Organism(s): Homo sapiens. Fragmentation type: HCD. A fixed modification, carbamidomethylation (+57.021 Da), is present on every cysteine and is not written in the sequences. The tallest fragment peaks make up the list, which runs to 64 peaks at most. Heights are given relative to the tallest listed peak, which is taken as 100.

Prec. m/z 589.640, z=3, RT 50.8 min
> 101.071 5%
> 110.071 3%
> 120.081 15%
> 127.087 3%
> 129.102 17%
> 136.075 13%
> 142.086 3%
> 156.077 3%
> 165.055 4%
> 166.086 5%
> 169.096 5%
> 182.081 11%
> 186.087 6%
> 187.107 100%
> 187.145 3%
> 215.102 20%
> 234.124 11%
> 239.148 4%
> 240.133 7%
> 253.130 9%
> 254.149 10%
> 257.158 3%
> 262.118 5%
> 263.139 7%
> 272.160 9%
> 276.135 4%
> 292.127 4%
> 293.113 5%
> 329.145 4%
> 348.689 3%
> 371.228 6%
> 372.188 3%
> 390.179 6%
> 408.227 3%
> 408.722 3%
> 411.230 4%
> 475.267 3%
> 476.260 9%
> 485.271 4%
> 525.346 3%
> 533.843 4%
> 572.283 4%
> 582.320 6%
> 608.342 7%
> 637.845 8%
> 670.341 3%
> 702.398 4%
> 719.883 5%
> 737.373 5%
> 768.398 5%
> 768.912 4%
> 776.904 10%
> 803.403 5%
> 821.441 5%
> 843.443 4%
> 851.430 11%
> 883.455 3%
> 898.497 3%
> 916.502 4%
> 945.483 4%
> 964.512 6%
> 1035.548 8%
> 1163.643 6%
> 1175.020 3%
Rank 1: N(deam)VNFQKAINEKLGQY
Probability correct: 99%
Modifications: deamidation on N1
Elemental formula: C79H123N21O25
Bond coverage: 9 of 14
Precursor neutral mass: 1765.898 Da
Residues whose order the peaks leave open: N1-V2, F4-Q5, K11-Q14
Fragment annotation: imm Q = 101.07, imm F = 120.08, imm Y = 136.08, y1 = 182.08, internal GQ = 186.09, a2 = 187.11, b2 = 215.10, internal NF-CO = 234.12, internal QK = 257.16, internal NF = 262.12, internal FQ = 276.14, y2-H2O = 292.13, y2-NH3 = 293.11, b3 = 329.15, internal EKL = 371.23, internal NEK = 372.19, internal NFQ = 390.18, internal FQKA = 475.27, internal INEK = 485.27, y10^2+ = 582.32, y5 = 608.34, y11-NH3^2+ = 637.85, y12^2+ = 719.88, y6 = 737.37, y13-NH3^2+ = 768.40, y13^2+ = 776.90, b7 = 803.40, y7 = 851.43, b8 = 916.50, y8 = 964.51, y9 = 1035.55, y10 = 1163.64